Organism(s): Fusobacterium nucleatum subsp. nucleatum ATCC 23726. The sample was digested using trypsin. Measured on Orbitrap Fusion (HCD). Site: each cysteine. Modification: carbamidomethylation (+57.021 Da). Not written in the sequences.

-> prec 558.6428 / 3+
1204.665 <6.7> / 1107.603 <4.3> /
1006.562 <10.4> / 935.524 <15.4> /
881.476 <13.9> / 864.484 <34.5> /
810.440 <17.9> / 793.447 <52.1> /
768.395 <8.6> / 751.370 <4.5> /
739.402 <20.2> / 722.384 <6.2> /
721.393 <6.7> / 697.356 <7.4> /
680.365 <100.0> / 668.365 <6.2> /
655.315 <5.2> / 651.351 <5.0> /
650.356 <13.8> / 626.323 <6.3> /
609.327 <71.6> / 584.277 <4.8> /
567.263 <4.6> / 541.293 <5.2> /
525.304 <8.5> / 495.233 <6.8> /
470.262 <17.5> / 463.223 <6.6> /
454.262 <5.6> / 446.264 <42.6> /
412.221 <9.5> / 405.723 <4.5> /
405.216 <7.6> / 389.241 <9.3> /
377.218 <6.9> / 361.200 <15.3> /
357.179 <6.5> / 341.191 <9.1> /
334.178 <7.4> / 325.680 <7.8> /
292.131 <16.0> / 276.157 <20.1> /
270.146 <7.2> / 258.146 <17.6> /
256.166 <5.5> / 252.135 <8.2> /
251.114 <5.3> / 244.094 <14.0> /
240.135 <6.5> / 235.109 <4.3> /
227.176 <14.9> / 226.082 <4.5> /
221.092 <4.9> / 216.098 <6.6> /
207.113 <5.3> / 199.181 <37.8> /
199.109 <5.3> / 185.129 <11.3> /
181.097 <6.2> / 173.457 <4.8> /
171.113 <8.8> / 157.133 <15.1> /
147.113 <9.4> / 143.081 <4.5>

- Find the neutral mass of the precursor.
  M = (m/z − 1.00728) × 3 = 1672.907 Da.

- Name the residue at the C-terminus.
  Lysine, symbol K.

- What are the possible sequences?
  IINEPTAAALAYGLEK
ID confidence: near certain

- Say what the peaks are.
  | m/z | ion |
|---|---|
| 143.08 | int. AA |
| 147.11 | y1 |
| 157.13 | int. AL-28 |
| 171.11 | int. GL |
| 181.10 | int. PT-18 |
| 185.13 | int. AL |
| 199.11 | int. PT |
| 199.18 | a2 |
| 207.11 | int. AY-28 |
| 216.10 | int. NE-28 |
| 221.09 | int. YG |
| 226.08 | int. NE-18 |
| 227.18 | b2 |
| 235.11 | int. AY |
| 244.09 | int. NE |
| 252.14 | int. PTA-18 |
| 256.17 | int. AAL |
| 258.15 | y2-18 |
| 270.15 | int. PTA |
| 276.16 | y2 |
| 292.13 | int. AYG |
| 334.18 | int. YGL |
| 357.18 | int. INE |
| 389.24 | y3 |
| 405.22 | int. LAYG |
| 412.22 | int. PTAAA |
| 446.26 | y4 |
| 463.22 | int. YGLE |
| 470.26 | b4 |
| 525.30 | int. PTAAAL |
| 609.33 | y5 |
| 650.36 | b6-18 |
| 668.37 | b6 |
| 680.37 | y6 |
| 721.39 | b7-18 |
| 739.40 | b7 |
| 793.45 | y7 |
| 810.44 | b8 |
| 864.48 | y8 |
| 881.48 | b9 |
| 935.52 | y9 |
| 1006.56 | y10 |
| 1107.60 | y11 |
| 1204.67 | y12 |

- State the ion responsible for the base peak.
  m/z 680.365 is due to y6, that is, the last 6 residues (AYGLEK), charge 1+.

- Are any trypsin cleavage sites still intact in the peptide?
  No.

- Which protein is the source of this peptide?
  Chaperone protein DnaK (dnaK, Q8RH05), residues 144 to 159.

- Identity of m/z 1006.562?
  The signal at m/z 1006.562 corresponds to y10, namely the last 10 residues (AAALAYGLEK), charge 1+.